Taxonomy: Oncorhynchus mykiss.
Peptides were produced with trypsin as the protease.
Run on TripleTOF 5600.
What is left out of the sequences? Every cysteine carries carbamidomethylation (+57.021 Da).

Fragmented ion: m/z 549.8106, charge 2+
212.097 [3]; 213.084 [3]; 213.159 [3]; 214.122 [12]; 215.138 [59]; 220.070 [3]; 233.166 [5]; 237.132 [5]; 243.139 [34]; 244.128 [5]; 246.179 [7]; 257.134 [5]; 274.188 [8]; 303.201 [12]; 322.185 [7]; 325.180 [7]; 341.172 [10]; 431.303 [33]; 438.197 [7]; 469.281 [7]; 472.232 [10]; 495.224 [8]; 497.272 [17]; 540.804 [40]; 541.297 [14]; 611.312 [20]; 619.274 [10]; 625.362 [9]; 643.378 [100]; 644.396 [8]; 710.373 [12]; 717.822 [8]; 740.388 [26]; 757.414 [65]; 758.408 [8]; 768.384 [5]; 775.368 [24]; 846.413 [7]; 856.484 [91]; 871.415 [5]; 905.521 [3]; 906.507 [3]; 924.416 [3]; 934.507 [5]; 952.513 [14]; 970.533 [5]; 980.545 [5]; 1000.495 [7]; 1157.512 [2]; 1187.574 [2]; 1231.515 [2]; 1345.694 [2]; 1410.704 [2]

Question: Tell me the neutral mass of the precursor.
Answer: 1097.607 Da, from (m/z − 1.00728) × 2.

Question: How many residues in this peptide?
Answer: Length: 10 residues.

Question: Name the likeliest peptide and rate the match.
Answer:
1. EIVNPDKGVK, 0.99

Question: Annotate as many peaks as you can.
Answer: 246.179 (y2), 303.201 (y3), 431.303 (y4), 643.378 (y6), 757.414 (y7), 856.484 (y8), 243.139 (b2), 952.513 (b9), 625.362 (y6-H2O), 740.388 (y7-NH3), 934.507 (b9-H2O), 215.138 (a2), 540.804 (precursor-H2O^2), 541.297 (precursor-NH3^2), 213.159 (internal-IV), 244.128 (internal-DK), 497.272 (internal-PDKGV)

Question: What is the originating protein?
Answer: Complement C3 (c3, P98093), residues 170 to 179 (not unique: other genes encoding it, 4).

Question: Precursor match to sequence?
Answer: Referenced to the computed m/z of 549.8113, the error is -1.3 ppm.